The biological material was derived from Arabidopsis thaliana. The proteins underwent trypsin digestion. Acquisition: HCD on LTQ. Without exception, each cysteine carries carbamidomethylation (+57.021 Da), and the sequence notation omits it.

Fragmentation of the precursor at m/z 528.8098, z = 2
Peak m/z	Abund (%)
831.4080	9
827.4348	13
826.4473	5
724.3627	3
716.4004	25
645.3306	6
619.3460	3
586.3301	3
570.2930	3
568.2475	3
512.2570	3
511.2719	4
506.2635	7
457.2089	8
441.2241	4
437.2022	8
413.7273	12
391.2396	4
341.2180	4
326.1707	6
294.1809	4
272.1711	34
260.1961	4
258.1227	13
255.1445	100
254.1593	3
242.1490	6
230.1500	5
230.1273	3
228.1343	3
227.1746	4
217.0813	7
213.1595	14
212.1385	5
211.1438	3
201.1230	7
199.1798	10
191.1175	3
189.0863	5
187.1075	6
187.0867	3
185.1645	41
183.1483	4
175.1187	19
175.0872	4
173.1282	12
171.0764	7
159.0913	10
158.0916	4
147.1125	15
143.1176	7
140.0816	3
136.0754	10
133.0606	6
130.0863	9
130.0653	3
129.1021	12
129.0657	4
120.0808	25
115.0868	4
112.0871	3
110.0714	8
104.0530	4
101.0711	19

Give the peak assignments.
147.1125 y1
260.1961 y2
391.2396 y3
506.2635 y4
619.3460 y5
716.4004 y6
213.1595 b2
341.2180 b3
129.1021 y1-H2O
130.0863 y1-NH3
826.4473 y7-H2O
827.4348 y7-NH3
413.7273 y7-H2O++
185.1645 a2
326.1707 int. PID
457.2089 int. PIDM
570.2930 int. PIDMI
101.0711 imm(Q)
104.0530 imm(M)

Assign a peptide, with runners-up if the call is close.
* VIQPIDMIK (firm, 99%)